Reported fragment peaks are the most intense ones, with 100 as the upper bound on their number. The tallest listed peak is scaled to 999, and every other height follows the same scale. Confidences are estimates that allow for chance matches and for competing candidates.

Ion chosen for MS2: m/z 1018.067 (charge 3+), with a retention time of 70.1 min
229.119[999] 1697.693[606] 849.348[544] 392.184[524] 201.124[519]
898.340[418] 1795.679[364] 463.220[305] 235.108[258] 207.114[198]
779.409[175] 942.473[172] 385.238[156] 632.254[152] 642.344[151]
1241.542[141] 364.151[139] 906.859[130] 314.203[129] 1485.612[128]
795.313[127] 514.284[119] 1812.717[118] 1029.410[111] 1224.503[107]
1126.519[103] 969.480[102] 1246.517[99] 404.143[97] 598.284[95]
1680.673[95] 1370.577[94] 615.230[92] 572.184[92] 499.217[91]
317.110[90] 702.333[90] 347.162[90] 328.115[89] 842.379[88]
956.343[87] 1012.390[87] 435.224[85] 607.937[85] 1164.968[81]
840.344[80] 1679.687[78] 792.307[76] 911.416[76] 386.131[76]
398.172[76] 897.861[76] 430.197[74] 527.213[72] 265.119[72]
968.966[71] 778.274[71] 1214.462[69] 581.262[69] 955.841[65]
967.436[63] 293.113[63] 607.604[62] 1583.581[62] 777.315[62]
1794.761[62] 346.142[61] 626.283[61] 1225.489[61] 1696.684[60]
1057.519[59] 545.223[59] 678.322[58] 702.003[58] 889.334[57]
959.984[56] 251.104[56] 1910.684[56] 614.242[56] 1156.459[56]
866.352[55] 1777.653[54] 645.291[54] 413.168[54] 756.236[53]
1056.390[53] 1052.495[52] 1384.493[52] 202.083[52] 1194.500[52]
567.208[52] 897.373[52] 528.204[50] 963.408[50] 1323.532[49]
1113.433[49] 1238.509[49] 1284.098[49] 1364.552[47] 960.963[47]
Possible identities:
* VEYAYSDNSLDPDDEDS(+79.97)DYHQEAYK(+4.03), probability 99%
Modified residues: phosphorylation on S17 and a SILAC label on K25
Calculated monoisotopic mass: 3051.1757 Da
Explained intensity: 71%
Cleavages seen: 15 of 24
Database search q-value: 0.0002
Protein match: Isoform Alpha of Max-like protein X (MLX, Q9UH92-2)
Protein positions: 15-39
Observed mass: 3051.179 Da
Order not fixed by the main ion series: V1-E2, S6-S9, P12-D13, D14-D16, S17-D18, Y24-K25
What each peak is: {"a(2)": 201.124, "int(NS)": 202.083, "int(YA-28)": 207.114, "b(2)": 229.119, "int(YA)": 235.108, "int(YS)": 251.104, "int(EY-28)": 265.119, "int(EY)": 293.113, "y(2)": 314.203, "int(SDN)": 317.110, "int(DPD)": 328.115, "int(EYA-18)": 346.142, "int(EYA)": 364.151, "y(3)": 385.238, "b(3)": 392.184, "int(YAY)": 398.172, "int(SDNS)": 404.143, "int(DNSL)": 430.197, "a(4)": 435.224, "b(4)": 463.220, "y(4)": 514.284, "int(EYAY)": 527.213, "int(PDDED)": 572.184, "b(5)": 626.283, "y(5)": 642.344, "y(6)": 779.409, "y(12)(2+)": 792.307, "y(14)-98(2+)": 849.348, "y(14)-18(2+)": 889.334, "y(14)(2+)": 898.340, "y(15)-98(2+)": 906.859, "y(7)": 942.473, "y(15)(2+)": 955.841, "y(15)(2+) iso1": 956.343, "y(16)-98(2+)": 963.408, "y(16)(2+)": 1012.390, "b(9)": 1029.410, "y(9)-98": 1126.519, "y(20)-98(2+)": 1164.968, "y(9)": 1224.503, "y(10)-98": 1241.542, "y(21)-98(2+)": 1246.517, "y(11)-98": 1370.577, "y(12)-98": 1485.612, "y(12)": 1583.581, "y(14)-98": 1697.693, "y(14)-18": 1777.653, "y(14)": 1795.679, "y(15)-98": 1812.717, "y(15)": 1910.684}

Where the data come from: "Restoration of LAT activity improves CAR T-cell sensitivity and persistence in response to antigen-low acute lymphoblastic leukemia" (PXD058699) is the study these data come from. Species: Homo sapiens. Recorded for this sample: strain: Jurkat (CD22BBz CAR clone) co-incubated with NALM6; material: cells; time: 15 min co-incubation; extract: phosphopeptides (TiO2 and Fe-NTA enrichment); fraction: high pH fraction 11. Proteins were cut into peptides with trypsin. Note that the data were acquired on Q Exactive HF-X with HCD fragmentation.